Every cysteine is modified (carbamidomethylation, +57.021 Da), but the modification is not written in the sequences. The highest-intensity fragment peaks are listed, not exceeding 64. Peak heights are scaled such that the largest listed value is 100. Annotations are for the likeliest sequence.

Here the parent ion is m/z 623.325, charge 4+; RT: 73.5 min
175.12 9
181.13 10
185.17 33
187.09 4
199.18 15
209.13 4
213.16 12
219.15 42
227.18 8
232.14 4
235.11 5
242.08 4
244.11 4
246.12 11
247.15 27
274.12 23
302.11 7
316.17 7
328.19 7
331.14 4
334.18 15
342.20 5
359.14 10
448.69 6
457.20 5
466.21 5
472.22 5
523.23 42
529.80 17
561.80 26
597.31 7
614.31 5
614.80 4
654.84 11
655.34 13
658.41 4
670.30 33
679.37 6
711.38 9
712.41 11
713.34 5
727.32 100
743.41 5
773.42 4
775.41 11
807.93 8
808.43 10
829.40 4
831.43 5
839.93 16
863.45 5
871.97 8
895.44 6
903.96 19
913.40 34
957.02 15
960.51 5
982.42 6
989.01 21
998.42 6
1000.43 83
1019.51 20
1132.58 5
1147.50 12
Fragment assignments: 175.12 y1 | 561.80 y9(2+) | 654.84 y10(2+) | 711.38 y11(2+) | 775.41 y12(2+) | 839.93 y13(2+) | 903.96 y14(2+) | 960.51 y15(2+) | 989.01 y16(2+) | 213.16 b2 | 328.19 b3 | 529.80 y9-64(2+) | 743.41 y12-64(2+) | 807.93 y13-64(2+) | 895.44 y14-17(2+) | 957.02 y16-64(2+) | 185.17 a2 | 359.14 int. DWG | 472.22 int. LDWG | 655.34 y10(2+) isotope | 808.43 y13-64(2+) isotope
Ranked matches: {"VLDWGLQEQLWPHM(ox)EALRPR": "very likely"}
Elemental formula: C113H172N32O30S
Source protein: Inositol-3-phosphate synthase 1 (ISYNA1, Q9NPH2)
Organism: Homo sapiens

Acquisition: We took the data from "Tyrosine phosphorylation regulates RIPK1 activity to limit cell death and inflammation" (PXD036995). Material from Homo sapiens was analysed. Conditions of this sample: strain: HEK293T; material: cells; genotype: overexpression of Flag-tagged human RIPK1; treatment: anti-Flag pull-down of Flag-RIPK1; extract: anti-Flag immunoprecipitate, in-gel tryptic digest. Enzymatic digestion was performed using trypsin. Mass spectrometer: Orbitrap Fusion. Fragmentation method: HCD.